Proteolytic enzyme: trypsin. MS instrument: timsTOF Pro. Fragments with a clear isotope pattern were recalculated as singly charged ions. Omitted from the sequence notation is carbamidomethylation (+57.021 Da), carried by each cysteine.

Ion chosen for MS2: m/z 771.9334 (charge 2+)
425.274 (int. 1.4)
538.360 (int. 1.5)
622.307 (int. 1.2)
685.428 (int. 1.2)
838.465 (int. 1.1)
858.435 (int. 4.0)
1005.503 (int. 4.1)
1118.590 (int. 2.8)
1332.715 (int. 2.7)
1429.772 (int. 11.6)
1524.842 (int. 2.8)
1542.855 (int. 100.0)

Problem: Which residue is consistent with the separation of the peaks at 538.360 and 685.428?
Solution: The gap equals 147.068 and corresponds to phenylalanine (F), which has a residue mass of 147.068.

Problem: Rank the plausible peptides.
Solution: LPK(hib)IFHVNWFR
Confidence in the match: 90%

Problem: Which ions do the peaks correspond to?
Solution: {"prec": 1542.855, "y(10)": 1429.772, "y(7)": 1005.503, "y(6)": 858.435, "y(8)": 1118.590, "y(9)": 1332.715, "b(4)": 538.360, "b(3)": 425.274, "y(4)": 622.307, "b(5)": 685.428}

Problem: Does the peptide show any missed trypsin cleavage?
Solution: It has none.

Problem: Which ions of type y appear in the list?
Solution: y4, y6, y7, y8, y9 and y10.

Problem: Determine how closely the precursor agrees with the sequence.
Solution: From the calculated m/z, 771.9326, an error of +1.0 ppm follows.

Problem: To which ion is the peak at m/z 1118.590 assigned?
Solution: The ion observed at m/z 1118.590 is y(8). It represents the last 8 residues (IFHVNWFR), charge 1+.